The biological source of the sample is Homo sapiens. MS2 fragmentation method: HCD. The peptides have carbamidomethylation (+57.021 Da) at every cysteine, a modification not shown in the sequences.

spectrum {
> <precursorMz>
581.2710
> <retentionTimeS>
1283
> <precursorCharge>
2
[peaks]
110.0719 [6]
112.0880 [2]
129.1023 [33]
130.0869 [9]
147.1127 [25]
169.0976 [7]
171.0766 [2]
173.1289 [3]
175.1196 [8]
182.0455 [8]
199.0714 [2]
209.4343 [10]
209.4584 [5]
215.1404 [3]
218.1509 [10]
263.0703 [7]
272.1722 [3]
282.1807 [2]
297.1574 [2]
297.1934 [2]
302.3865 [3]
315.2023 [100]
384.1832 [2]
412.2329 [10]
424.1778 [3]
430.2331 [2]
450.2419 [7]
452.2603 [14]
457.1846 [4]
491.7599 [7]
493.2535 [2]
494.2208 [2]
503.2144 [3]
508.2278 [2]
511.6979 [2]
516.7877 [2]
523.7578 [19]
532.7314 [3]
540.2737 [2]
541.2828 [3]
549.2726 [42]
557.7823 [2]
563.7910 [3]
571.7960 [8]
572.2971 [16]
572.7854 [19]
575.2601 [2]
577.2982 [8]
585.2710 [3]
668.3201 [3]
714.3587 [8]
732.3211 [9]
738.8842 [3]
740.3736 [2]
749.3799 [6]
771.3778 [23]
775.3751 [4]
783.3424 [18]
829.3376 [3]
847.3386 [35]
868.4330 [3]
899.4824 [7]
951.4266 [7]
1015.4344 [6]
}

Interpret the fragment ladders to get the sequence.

The 2+ precursor ion, m/z 581.2710, has neutral mass 1160.527 Da.

Stepping through the y ions from the C-terminus, beginning from water plus a proton (19.018):
y1 147.1127: +128.0949 = K
y2 218.1509: +71.0382 = A
y3 315.2023: +97.0514 = P
y4 430.2331: +115.0308 = D
y5 577.2982: +147.0651 = F
y6 714.3587: +137.0605 = H
y7 771.3778: +57.0191 = G
y8 899.4824: +128.1046 = K
Final y -> MH+: 262.05 = a gap consistent with D + M(+15.99)

b-ion ladder, read starting at the N-terminus, from a single proton (1.007):
b2 263.0703: +262.0630 = a gap consistent with D + M(+15.99), or M + M
b 732.3211: +469.2508 = an unresolved gap
b 847.3386: +115.0175 = D
b 1015.4344: +168.0958 = a gap consistent with A + P
Whole peptide (MH+, less water) minus the last b ion: 128.09 = K

What the steps support is <gap 262.0630>KGHFDPAK; they leave the rest open.

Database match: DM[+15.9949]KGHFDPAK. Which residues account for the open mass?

262.0630 = DM[+15.9949] (calculated 262.062)
Peptide mass: 1160.528 Da (calculated).

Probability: 99%
Annotated peaks:
H immonium	110.0719
y1-H2O	129.1023
y1-NH3	130.0869
y1	147.1127
internal PA	169.0976
b2-CH4SO	199.0714
y2	218.1509
b2	263.0703
y3-H2O	297.1934
y3	315.2023
b7++	424.1778
y4	430.2331
y8++	450.2419
internal GHFD	457.1846
y9-CH4SO++	491.7599
b9++	508.2278
y9++	523.7578
precursor-CH4SO++	549.2726
y5	577.2982
b6-CH4SO	668.3201
y6	714.3587
b6	732.3211
y7	771.3778
b7-CH4SO	783.3424
b7-H2O	829.3376
b7	847.3386
y8	899.4824
b9	1015.4344